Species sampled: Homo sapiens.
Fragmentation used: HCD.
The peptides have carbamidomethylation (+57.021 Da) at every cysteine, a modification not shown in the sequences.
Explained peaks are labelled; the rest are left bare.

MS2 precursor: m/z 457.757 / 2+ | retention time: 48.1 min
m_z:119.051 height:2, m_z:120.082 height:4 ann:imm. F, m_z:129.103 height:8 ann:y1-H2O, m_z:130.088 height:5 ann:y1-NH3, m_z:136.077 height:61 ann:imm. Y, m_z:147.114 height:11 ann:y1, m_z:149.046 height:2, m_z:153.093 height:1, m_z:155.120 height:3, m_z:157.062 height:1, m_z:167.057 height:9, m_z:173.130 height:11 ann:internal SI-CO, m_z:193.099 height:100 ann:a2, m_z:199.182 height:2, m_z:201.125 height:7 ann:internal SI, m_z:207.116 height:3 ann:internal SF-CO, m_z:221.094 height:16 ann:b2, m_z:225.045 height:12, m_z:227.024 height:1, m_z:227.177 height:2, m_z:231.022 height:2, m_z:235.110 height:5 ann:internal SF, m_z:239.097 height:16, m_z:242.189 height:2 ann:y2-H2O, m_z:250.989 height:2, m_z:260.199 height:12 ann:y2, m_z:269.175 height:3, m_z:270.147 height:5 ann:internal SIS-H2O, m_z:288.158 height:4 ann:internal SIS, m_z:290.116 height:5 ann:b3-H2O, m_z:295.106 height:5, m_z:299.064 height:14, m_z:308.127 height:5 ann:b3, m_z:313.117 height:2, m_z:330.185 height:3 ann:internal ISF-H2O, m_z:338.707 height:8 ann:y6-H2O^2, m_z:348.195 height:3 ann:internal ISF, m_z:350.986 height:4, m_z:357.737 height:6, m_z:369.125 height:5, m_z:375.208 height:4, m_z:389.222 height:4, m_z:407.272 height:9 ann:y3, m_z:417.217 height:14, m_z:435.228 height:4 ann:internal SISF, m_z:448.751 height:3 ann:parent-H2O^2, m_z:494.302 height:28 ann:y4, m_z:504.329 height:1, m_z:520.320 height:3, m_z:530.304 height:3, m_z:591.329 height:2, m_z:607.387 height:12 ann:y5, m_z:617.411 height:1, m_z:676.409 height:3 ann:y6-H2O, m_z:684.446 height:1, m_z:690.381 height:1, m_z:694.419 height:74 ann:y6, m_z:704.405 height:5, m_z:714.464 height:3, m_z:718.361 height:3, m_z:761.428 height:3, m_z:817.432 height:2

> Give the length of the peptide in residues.
Its length is 8 residues.

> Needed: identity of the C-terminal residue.
Lysine [K].

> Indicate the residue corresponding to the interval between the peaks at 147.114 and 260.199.
The two peaks differ by 113.085; this matches leucine or isoleucine (L/I), residue mass 113.084.

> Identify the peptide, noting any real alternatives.
GYSISFLK
Assignment confidence: firm
Other candidates: -

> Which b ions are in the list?
b2 and b3.

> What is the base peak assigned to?
You are looking at a2 at m/z 193.099, which corresponds to the first 2 residues (GY), charge 1+, minus CO.

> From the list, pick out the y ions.
y1, y2, y3, y4, y5 and y6.

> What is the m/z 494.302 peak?
m/z 494.302 corresponds to y4, i.e. the last 4 residues (SFLK), charge 1+.